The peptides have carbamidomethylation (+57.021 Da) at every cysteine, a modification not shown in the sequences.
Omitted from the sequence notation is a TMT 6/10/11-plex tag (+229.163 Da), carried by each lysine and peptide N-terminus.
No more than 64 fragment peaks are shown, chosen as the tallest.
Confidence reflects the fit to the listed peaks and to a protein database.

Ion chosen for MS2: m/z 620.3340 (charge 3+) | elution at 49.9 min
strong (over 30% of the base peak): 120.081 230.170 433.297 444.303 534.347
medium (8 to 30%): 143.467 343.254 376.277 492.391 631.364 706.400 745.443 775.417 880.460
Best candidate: LTFDSSFSPNTGK, probability 99%
Calculated mass: 1857.9878 Da | Intensity explained: 95% | Backbone bonds with an ion: 8 of 12 | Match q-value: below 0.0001 | Protein's organism: Danio rerio
Peak assignments: 120.081: imm. F; 230.170: tag ion; 343.254: b1; 376.277: y1; 433.297: y2; 444.303: b2; 534.347: y3; 631.364: y4-NH3; 706.400: b4; 745.443: y5; 775.417: b5-H2O; 880.460: b6

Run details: Origin (species): Danio rerio. The sample: material: testis; time: 21 days exposure. Proteins were subjected to digestion with trypsin. Instrument = Q Exactive.